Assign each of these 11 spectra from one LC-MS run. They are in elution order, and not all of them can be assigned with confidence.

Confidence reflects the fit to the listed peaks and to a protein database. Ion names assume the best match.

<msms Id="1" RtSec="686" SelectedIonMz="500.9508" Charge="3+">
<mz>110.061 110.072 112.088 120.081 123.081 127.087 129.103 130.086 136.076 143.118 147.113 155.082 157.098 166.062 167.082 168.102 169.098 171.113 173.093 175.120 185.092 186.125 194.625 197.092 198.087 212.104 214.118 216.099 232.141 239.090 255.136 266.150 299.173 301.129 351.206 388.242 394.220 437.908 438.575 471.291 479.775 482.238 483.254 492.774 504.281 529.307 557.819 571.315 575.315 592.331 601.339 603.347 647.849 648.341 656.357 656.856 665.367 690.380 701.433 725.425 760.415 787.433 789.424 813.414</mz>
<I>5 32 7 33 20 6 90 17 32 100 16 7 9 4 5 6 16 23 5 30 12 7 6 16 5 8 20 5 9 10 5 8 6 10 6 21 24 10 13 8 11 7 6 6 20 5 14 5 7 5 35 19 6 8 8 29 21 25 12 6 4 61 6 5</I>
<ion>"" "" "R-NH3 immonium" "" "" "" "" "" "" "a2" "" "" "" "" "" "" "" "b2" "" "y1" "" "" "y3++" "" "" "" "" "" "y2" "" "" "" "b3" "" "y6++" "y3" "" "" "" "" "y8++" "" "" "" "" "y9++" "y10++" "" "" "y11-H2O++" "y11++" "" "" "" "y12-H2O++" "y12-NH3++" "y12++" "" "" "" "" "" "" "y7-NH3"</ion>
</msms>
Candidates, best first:
  AVQSGVKEVVDRGR at M+1 | confident
Formula: C62H110N22O21; Measured neutral mass: 1499.831 Da (M+1 peak)

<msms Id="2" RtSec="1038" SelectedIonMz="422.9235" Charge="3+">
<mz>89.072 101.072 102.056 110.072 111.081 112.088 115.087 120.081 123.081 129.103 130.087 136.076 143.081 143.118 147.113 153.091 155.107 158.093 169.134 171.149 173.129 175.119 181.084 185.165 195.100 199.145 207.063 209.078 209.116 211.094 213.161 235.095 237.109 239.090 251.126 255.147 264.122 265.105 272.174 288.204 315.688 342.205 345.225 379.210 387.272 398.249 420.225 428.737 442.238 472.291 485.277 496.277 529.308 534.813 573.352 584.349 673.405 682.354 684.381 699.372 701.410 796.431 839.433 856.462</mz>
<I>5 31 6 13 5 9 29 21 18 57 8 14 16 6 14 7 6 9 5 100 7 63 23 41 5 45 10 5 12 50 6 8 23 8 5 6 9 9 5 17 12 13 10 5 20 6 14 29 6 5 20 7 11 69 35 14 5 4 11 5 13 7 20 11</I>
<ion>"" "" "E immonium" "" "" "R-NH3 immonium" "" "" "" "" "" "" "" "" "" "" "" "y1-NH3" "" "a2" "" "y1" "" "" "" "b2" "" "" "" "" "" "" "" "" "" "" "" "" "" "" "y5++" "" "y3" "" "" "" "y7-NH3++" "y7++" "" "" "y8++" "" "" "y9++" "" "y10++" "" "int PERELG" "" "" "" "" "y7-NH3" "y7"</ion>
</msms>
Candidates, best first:
  VVVIPERELGR | confident
Formula: C56H99N17O16; Measured neutral mass: 1265.749 Da

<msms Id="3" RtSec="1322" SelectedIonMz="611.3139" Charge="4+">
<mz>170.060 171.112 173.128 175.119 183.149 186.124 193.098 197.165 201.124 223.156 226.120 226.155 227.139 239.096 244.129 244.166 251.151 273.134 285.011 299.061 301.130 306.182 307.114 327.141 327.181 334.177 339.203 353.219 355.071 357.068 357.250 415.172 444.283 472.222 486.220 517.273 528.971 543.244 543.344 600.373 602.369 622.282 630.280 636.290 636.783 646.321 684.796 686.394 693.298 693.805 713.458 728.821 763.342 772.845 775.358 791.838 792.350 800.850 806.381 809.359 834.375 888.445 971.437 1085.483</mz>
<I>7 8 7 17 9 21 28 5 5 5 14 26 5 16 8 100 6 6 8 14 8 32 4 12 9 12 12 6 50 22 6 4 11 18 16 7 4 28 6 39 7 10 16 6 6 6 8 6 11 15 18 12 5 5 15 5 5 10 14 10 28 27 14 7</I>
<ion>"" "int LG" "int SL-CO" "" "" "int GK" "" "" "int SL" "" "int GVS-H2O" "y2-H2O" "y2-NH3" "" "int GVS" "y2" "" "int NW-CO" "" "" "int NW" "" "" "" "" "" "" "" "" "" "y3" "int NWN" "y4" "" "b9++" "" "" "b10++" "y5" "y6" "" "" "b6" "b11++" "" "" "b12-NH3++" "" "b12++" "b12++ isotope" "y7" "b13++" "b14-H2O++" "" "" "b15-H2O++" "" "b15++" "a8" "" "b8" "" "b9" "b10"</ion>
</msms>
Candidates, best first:
  GATERDGFHNWNASGKLGVSLPK at M+1 | confident
Formula: C107H165N33O33; Measured neutral mass: 2441.226 Da (M+1 peak)

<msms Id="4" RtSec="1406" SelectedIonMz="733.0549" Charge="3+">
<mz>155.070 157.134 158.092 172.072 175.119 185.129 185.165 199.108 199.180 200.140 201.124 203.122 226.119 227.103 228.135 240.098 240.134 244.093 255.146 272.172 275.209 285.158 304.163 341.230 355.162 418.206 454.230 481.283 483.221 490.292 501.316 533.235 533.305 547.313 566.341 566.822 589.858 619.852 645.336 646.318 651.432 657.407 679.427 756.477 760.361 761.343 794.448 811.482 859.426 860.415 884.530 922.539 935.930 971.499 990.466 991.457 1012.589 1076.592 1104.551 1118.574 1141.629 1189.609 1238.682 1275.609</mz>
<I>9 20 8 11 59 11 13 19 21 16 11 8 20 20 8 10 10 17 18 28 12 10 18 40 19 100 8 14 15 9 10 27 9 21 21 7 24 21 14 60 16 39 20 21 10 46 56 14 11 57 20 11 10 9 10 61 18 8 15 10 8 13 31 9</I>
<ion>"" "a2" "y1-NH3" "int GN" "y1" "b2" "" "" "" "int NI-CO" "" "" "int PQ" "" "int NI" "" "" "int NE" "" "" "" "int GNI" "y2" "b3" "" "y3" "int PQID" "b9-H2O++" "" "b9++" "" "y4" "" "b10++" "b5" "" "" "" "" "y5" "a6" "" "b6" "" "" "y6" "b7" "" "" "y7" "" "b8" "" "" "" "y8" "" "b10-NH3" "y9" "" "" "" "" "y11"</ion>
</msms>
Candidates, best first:
  ALRPQIDKGNIMVDLN(deam)NER | probable
  ALRPQIDKGNIMVDLNN(deam)ER | unlikely
Formula: C92H157N29O31S; Measured neutral mass: 2196.143 Da

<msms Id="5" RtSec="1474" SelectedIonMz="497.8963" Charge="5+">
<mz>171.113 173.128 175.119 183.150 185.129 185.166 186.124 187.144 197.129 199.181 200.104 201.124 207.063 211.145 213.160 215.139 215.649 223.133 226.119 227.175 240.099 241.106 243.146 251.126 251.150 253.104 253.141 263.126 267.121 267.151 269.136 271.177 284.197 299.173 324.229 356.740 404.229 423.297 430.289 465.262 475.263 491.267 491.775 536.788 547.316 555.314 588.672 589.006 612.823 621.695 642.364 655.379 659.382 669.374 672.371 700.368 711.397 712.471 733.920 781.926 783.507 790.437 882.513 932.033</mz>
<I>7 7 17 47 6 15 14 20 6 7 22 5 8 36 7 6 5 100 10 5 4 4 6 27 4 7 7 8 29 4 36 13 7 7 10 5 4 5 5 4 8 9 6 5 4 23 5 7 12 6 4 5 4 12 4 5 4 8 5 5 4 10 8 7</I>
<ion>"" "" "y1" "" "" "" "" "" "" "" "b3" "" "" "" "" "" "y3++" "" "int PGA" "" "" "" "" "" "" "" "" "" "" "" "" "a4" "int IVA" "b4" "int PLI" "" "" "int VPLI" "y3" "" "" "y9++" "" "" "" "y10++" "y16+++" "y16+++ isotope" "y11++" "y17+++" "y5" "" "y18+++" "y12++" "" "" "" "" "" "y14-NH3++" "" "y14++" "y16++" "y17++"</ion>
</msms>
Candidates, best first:
  AAGVPLIVAINKIDKPGANPDRVR at M+1 | confident
Formula: C110H190N34O31; Measured neutral mass: 2484.445 Da (M+1 peak)

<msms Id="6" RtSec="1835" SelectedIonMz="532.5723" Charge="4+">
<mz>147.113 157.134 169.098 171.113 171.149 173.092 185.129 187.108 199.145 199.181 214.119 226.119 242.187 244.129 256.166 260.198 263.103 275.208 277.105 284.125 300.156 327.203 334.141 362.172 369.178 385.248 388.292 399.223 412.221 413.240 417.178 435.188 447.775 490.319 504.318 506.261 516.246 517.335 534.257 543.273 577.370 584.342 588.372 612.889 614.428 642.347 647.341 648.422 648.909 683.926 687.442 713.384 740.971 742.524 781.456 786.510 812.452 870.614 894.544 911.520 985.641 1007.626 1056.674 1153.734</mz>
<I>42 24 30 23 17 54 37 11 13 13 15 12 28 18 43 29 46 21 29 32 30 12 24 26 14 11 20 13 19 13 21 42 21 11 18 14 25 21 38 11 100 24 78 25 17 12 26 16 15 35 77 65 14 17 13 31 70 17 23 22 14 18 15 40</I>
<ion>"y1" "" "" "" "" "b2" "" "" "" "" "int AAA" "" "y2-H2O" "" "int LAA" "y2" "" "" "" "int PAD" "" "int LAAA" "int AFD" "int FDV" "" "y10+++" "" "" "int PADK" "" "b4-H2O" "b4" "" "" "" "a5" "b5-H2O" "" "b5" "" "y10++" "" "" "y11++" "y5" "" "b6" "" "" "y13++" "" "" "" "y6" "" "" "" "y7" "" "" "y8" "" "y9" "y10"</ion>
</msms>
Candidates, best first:
  TAFDVILAAAPADKKIQIIK at M+1 | confident
Formula: C99H168N24O27; Measured neutral mass: 2126.260 Da (M+1 peak)

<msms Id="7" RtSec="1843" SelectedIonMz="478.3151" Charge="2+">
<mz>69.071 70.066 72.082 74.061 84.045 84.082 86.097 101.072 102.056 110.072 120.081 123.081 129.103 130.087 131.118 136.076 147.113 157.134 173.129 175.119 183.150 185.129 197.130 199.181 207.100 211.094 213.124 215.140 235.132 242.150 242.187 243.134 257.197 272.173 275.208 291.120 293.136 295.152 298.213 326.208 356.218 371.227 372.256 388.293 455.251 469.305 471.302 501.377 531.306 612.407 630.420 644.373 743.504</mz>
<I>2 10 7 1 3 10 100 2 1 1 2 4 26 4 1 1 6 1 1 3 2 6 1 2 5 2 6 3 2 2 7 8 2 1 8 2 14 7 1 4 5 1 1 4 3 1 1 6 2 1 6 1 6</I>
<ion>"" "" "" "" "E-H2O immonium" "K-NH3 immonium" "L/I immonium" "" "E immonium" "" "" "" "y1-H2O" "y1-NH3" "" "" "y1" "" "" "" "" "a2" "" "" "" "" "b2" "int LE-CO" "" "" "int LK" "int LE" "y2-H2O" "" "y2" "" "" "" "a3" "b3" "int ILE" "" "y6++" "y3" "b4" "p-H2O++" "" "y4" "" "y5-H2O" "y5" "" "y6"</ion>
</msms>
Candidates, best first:
  (fo)-AILEILKK | probable
Formula: C45H82N10O12; Measured neutral mass: 954.616 Da

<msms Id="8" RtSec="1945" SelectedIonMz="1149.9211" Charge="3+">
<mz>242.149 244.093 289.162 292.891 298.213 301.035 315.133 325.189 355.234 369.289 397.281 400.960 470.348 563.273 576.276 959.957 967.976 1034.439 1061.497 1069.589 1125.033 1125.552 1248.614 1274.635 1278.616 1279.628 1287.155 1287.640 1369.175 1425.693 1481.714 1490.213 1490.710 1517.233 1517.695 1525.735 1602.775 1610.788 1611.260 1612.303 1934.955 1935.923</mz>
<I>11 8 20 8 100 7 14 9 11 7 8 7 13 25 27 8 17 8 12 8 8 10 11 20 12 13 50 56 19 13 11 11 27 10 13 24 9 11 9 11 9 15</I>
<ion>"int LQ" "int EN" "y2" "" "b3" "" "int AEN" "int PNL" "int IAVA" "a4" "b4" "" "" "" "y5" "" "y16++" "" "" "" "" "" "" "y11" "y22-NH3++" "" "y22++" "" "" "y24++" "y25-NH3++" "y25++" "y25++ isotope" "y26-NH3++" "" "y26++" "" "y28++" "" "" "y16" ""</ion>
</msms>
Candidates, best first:
  LIAVAENYPNLKADQNFRDLQSQLEGTENR at M+1 | probable
Formula: C148H236N44O51; Measured neutral mass: 3446.741 Da (M+1 peak)

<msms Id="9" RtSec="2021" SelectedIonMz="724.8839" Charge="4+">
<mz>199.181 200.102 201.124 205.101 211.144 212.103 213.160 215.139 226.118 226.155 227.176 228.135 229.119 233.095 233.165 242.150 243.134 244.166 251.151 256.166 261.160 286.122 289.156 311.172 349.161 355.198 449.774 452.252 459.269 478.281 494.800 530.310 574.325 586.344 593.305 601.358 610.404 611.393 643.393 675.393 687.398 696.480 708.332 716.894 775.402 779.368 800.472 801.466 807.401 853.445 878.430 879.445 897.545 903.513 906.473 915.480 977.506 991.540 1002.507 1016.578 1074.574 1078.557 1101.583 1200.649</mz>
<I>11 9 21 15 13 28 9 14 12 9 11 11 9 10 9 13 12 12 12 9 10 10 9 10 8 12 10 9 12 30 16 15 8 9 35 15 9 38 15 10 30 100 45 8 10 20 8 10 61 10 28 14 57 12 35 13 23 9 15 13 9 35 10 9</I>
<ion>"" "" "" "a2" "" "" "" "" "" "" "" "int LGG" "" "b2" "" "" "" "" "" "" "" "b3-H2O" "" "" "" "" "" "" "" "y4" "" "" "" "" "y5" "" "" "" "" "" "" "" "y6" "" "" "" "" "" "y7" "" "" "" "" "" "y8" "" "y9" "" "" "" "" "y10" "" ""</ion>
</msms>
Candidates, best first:
  MTADKSLYDRLGGKPAITAVVDDFVGR at M+1 | probable
Formula: C127H207N35O40S; Measured neutral mass: 2895.506 Da (M+1 peak)

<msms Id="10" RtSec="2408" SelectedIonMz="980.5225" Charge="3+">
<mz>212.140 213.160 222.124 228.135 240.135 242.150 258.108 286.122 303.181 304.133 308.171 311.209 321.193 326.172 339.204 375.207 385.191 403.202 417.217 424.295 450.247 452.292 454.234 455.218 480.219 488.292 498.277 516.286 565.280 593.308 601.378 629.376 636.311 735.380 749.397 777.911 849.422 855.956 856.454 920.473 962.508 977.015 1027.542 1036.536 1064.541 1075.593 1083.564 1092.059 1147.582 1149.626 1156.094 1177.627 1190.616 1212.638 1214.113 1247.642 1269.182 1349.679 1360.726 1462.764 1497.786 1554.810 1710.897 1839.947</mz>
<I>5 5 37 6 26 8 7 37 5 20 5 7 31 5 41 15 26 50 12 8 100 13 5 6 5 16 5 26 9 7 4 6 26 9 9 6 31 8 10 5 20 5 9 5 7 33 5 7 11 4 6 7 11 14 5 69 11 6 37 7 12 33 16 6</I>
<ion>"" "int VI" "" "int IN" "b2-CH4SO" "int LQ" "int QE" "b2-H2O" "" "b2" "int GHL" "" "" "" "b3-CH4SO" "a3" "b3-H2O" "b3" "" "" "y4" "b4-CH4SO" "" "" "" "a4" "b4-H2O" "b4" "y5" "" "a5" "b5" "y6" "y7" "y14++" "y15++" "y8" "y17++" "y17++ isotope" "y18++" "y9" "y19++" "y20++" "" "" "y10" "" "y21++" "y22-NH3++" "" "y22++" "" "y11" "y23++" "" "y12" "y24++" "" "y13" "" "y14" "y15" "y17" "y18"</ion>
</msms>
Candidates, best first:
  M(ox)K(fo)VILQETLEGVGHLGDLINVADGFAR | possible
  (fo)-M(ox)KVILQETLEGVGHLGDLINVADGFAR | unlikely
Measured neutral mass: 2938.546 Da

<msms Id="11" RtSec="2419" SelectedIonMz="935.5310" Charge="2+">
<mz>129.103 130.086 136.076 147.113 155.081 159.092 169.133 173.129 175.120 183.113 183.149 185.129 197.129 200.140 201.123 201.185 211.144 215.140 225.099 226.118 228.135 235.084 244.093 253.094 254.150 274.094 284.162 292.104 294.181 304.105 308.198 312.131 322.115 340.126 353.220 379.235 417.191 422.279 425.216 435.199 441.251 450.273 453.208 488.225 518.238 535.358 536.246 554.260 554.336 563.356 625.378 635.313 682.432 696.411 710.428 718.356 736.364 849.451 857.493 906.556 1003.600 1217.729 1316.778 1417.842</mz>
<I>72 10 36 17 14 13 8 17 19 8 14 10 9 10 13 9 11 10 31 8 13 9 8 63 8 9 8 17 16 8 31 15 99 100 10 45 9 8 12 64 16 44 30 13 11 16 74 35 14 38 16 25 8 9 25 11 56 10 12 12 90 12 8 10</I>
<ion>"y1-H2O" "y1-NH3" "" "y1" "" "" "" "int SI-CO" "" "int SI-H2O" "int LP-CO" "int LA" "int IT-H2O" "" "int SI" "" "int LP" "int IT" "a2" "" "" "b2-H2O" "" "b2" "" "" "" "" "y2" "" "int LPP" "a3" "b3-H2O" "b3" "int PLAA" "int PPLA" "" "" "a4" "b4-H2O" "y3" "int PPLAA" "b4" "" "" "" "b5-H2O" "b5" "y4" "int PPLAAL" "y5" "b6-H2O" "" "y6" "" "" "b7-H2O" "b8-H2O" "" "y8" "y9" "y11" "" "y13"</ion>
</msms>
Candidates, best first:
  (fo)-SHSITVTLPPLAALFFK | probable
Formula: C90H140N20O23; Measured neutral mass: 1869.047 Da

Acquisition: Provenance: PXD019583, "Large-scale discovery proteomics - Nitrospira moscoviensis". Biological source: Nitrospira moscoviensis. Recorded for this sample: strain: M-1; genome: NZ_CP011801.1; material: cells; medium: NOB mineral salts medium with nitrite; setting: membrane bioreactor, steady state; extract: membrane protein fraction (DDM solubilised). Digestion was done with trypsin. Acquisition was done on Q Exactive.